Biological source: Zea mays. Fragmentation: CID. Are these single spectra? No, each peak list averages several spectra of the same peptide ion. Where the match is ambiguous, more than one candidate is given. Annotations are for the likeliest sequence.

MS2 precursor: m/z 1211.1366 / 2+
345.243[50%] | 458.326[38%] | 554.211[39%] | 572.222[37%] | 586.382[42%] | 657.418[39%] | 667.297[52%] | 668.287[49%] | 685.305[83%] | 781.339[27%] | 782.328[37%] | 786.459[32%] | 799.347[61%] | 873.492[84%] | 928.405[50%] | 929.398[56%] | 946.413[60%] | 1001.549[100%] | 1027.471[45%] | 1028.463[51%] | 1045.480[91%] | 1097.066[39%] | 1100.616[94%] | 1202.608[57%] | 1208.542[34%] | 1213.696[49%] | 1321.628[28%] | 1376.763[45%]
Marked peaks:
  1001.549 y10
  1100.616 y11
  1045.480 b10
  873.492 y9
  685.305 b7
  799.347 b8
  946.413 b9
  1202.608 parent-NH3²⁺
  929.398 b9-H2O isotope
  667.297 b7-H2O
  1028.463 b10-H2O isotope
  928.405 b9-H2O
  345.243 y3
  1213.696 y12
  1376.763 y13
  1027.471 b10-H2O
  586.382 y6
  1097.066 y21²⁺
  657.418 y7
  554.211 b6-H2O
  458.326 y4
  572.222 b6
  782.328 b8-NH3
  1208.542 b11
  786.459 y8
  1321.628 b12
  781.339 b8-H2O
Best hit: EVGDGNLNFVYIVQSEAGAIVVK - 99%
Modifications: none
Chemical formula: C109H173N27O35
Calculated monoisotopic mass: 2420.2587 Da
Intensity explained: 97%
Bond coverage: 15 of 22
Order not fixed by the main ion series: E1-V2, G3-N6, G18-A19, V21-K23